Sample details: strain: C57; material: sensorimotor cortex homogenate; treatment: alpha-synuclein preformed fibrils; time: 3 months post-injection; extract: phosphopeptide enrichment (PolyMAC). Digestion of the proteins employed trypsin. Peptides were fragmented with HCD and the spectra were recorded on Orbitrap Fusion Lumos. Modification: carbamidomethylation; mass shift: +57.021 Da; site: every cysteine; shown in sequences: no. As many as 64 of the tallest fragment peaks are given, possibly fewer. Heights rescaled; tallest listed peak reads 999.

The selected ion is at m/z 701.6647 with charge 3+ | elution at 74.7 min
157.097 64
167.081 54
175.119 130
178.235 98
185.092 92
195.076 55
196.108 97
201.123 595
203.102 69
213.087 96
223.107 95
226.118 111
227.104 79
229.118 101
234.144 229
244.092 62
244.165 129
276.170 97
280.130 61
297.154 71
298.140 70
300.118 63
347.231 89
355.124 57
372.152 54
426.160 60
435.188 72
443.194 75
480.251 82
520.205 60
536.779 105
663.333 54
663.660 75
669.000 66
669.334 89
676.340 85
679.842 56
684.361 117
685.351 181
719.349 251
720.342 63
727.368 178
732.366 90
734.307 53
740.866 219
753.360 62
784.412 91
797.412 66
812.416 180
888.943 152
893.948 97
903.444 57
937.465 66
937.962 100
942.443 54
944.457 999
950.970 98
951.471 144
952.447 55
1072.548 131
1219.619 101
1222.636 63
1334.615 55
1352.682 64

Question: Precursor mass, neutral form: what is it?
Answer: 2101.972 Da, which is the difference m/z − 1.00728 multiplied by 3.

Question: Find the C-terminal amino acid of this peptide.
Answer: Lysine, K.

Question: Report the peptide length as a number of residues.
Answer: 17 residues in total.

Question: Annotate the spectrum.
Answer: 234.144 = y2 +SK; 347.231 = y3 +L; 1222.636 = y10; 676.340 = y11²⁺ +E; 740.866 = y12²⁺ +E; 797.412 = y13²⁺ +L; 229.118 = b2 +DI; 732.366 = y12-NH3²⁺; 888.943 = y15-H3PO4²⁺; 298.140 = b3-H3PO4; 201.123 = a2; 669.000 = precursor-H3PO4³⁺; 669.334 = precursor-H3PO4³⁺ isotope

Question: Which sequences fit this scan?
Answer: DIS[Phospho]NLEENDETRFILSK
Match confidence: 0.90
Probably co-isolated: ETSYGLSFFKPQPGNFER, charge 3, m/z 702.01; its peaks: 175.119 = y1; 719.349 = y6; 944.457 = y8; 1072.548 = y9; 1219.619 = y10